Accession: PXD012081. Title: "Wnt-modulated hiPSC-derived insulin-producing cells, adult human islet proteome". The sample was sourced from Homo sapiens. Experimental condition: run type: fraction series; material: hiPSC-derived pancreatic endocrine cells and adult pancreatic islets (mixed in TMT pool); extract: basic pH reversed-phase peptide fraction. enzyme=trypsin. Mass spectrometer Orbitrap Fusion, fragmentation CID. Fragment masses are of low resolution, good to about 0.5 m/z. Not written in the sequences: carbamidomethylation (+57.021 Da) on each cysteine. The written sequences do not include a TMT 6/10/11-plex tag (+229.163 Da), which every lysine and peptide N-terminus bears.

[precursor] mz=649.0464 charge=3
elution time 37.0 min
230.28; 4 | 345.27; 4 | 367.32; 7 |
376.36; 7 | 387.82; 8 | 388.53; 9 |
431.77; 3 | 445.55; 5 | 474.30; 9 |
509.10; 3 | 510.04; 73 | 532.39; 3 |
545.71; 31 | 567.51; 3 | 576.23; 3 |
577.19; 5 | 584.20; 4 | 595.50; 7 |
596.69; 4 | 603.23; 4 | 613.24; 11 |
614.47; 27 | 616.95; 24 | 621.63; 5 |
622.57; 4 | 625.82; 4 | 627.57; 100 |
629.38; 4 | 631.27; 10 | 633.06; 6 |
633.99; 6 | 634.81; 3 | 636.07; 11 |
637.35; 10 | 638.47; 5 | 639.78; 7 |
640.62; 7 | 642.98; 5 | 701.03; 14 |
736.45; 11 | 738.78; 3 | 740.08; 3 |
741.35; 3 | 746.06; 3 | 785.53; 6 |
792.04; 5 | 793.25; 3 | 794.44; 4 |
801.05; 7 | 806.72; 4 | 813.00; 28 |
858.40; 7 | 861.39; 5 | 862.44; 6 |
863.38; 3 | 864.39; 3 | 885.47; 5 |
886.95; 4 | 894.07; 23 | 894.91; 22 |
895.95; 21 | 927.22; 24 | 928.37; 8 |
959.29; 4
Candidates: {"DEAPVADGVEKK": "99%"}
Modifications: only the fixed ones; Elemental formula: C77[13C]12H148N17[15N]3O27; Theoretical neutral mass: 1944.1136 Da; Precursor error: +1.9 ppm; Intensity explained: 24%; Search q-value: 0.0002; From protein: Neuromodulin (GAP43, P17677); Residues: 70-81; Residues the ladder does not order: P4-V5, G8-K11
Peak labels: 345.27 b1, 376.36 y1, 474.30 b2, 510.04 y5++, 567.51 y6++, 614.47 a4, 701.03 y9++, 736.45 y10++, 741.35 b5, 785.53 b11++, 801.05 y11++